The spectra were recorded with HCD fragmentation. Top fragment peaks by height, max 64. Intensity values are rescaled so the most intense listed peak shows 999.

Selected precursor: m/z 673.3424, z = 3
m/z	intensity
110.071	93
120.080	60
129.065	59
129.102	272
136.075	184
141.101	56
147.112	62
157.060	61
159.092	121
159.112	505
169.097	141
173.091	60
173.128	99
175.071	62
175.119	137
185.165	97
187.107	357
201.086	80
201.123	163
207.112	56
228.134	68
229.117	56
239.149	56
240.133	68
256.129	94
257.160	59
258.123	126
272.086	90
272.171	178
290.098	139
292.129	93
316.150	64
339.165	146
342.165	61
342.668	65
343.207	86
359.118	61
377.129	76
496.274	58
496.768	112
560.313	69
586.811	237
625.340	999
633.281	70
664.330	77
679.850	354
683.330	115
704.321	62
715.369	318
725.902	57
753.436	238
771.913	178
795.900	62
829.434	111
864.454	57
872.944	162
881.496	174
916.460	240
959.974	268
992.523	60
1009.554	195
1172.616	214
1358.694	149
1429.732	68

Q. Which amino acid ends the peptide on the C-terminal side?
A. Arginine, symbol R.

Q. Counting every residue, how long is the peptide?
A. It contains 18 residues.

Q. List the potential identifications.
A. {"SVSSN[Deamidated]LAWYQQKPGQAPR": "99%"}

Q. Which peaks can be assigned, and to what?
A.
| m/z | ion |
|---|---|
| 136.075 | Imm-Y |
| 157.060 | internal SS-H2O |
| 159.092 | Imm-W |
| 159.112 | a2 |
| 169.097 | b2-H2O |
| 175.071 | internal SS |
| 175.119 | y1 |
| 187.107 | b2 |
| 201.123 | internal N[Deamidated]L-CO |
| 229.117 | internal N[Deamidated]L |
| 256.129 | b3-H2O |
| 257.160 | internal QK |
| 258.123 | internal AW |
| 272.086 | internal SSN[Deamidated]-H2O |
| 272.171 | y2 |
| 290.098 | internal SSN[Deamidated] |
| 292.129 | internal YQ |
| 316.150 | internal SN[Deamidated]L |
| 343.207 | y3 |
| 496.768 | y9-NH3++ |
| 586.811 | y10++ |
| 625.340 | y6 |
| 679.850 | y11++ |
| 715.369 | y12++ |
| 753.436 | y7 |
| 771.913 | y13++ |
| 872.944 | y15++ |
| 881.496 | y8 |
| 916.460 | y16++ |
| 992.523 | y9-NH3 |
| 1009.554 | y9 |
| 1172.616 | y10 |
| 1358.694 | y11 |
| 1429.732 | y12 |

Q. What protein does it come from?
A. Immunoglobulin kappa variable 3D-15 (IGKV3D-15, A0A087WSY6), residues 48 to 65 (shared; other genes: 1).